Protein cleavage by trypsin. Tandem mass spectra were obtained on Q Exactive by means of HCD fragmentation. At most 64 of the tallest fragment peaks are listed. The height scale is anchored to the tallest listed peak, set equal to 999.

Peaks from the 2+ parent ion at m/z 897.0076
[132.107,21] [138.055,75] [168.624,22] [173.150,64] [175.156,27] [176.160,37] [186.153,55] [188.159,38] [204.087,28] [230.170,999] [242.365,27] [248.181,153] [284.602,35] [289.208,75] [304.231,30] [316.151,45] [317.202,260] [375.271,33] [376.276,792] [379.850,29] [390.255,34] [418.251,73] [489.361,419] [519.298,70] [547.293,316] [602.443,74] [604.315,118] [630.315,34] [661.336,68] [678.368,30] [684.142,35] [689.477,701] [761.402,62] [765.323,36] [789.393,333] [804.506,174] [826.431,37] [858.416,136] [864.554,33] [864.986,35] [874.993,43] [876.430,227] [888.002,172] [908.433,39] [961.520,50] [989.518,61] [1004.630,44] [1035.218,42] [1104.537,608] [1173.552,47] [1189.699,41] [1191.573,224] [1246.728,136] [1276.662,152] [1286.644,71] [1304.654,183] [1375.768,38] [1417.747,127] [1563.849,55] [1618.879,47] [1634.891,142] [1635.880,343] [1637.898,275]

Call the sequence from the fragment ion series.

Precursor m/z 897.0076 at 2+ works out to 1792.001 Da neutral mass.

Stepping through the y ions from the C-terminus, beginning from water plus a proton (19.018):
y1 376.276: +357.258 = K(+229.16)
y2 489.361: +113.085 = L/I
y3 602.443: +113.082 = L/I
y4 689.477: +87.034 = S
y5 804.506: +115.029 = D
y7 1004.630: +200.124 = a gap consistent with L/I + S, or T + V
y9 1189.699: +185.069 = a gap consistent with A + N, or G + Q
y10 1246.728: +57.029 = G
y11 1375.768: +129.040 = E
End of the y ladder to MH+: 417.24 = a gap consistent with G + M, or S + T, after taking off the terminal +229.16

b ladder from the N-terminus, baseline proton = 1.007:
b1 317.202: +316.195 = S with the terminal +229.16
b2 418.251: +101.049 = T
b3 547.293: +129.042 = E
b4 604.315: +57.022 = G
b5 661.336: +57.021 = G
b6 789.393: +128.057 = Q
b7 876.430: +87.037 = S
b8 989.518: +113.088 = L/I
b9 1104.537: +115.019 = D
b10 1191.573: +87.036 = S
b11 1304.654: +113.081 = L/I
b12 1417.747: +113.093 = L/I
The whole peptide (MH+ - H2O) lies 357.25 above the last b ion, matching K(+229.16)

The match is (tmt)-STEGGQSLDSLIK(tmt) (calculated mass 1791.998 Da). The masses do not tell L from I, so that choice is not read from the ladders.

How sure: confident, 99%
Interpreted peaks:
y1 +K(tmt): 376.276
y2 +I: 489.361
y3 +L: 602.443
y4 +S: 689.477
y5 +D: 804.506
y7 +SL: 1004.630
y9 +GQ: 1189.699
y10 +G: 1246.728
y11 +E: 1375.768
b1 +(tmt)-S: 317.202
b2 +T: 418.251
b3 +E: 547.293
b4 +G: 604.315
b5 +G: 661.336
b6 +Q: 789.393
b7 +S: 876.430
b8 +L: 989.518
b9 +D: 1104.537
b10 +S: 1191.573
b11 +L: 1304.654
b12 +I: 1417.747
b7-H2O: 858.416
b10-H2O: 1173.552
b11-H2O: 1286.644
a1: 289.208
a2: 390.255
a3: 519.298
a6: 761.402
a8: 961.520
a11: 1276.662
prec-H2O++: 888.002
int. SLD: 316.151
tag ion: 230.170